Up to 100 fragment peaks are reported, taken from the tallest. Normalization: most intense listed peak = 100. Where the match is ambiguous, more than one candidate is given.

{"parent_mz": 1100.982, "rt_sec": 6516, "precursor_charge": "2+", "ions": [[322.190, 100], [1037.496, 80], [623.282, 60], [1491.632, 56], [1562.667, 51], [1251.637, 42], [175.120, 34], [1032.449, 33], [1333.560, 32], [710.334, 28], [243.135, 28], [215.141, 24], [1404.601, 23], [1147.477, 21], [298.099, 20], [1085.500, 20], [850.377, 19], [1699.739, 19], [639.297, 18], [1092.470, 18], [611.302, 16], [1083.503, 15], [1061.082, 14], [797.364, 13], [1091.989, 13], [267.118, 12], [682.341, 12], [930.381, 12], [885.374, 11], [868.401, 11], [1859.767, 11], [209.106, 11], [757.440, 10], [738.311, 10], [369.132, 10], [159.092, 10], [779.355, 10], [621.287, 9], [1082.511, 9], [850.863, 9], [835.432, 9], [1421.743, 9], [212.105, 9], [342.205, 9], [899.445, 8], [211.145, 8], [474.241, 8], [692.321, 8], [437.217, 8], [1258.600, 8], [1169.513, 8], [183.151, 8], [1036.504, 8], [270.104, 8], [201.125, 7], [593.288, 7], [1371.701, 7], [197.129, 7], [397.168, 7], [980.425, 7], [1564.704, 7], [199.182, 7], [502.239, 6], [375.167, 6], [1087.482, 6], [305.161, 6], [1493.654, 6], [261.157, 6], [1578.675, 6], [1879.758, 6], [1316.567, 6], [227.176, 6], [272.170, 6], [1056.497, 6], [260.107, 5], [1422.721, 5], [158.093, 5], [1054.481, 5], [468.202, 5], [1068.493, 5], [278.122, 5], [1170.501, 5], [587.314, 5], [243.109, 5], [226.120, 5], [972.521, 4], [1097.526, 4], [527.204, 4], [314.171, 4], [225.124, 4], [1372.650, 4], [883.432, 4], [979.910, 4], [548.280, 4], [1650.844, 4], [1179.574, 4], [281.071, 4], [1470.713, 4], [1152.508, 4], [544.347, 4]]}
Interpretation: EIVC(cam)HASAWDFFDGEDFR (99%)
Molecular formula: C99H133N25O31S
Theoretical neutral mass: 2199.9320 Da
Cleavages seen: 15 of 17
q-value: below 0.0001
Species: Bombyx mori
Neutral mass: 2199.949 Da
Ion assignments:
175.120	y1
322.190	y2
437.217	y3
623.282	y5
738.311	y6
885.374	y7
1032.449	y8
1147.477	y9
1333.560	y10
1404.601	y11
1491.632	y12
1562.667	y13
1699.739	y14
850.377	y14++
1859.767	y15
930.381	y15++
979.910	y16++
243.135	b2
342.205	b3
502.239	b4
639.297	b5
710.334	b6
797.364	b7
868.401	b8
1054.481	b9
1169.513	b10
1316.567	b11
1578.675	b13
1879.758	b16
158.093	y1-NH3
305.161	y2-NH3
225.124	b2-H2O
621.287	b5-H2O
692.321	b6-H2O
779.355	b7-H2O
215.141	a2
474.241	a4
611.302	a5
682.341	a6
1091.989	prec-H2O++
1092.470	prec-NH3++
209.106	int(HA)
260.107	int(VC(cam))
270.104	int(C(cam)H-CO)
298.099	int(C(cam)H)
397.168	int(VC(cam)H)
468.202	int(VC(cam)HA)
159.092	imm. W

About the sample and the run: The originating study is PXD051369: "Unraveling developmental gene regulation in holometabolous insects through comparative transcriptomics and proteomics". The analysed material came from Bombyx mori. The sample: material: whole animal; time: egg, freshly laid (white); stage: egg. The protease here was trypsin. Acquisition details: instrument Orbitrap Exploris 480, fragmentation HCD.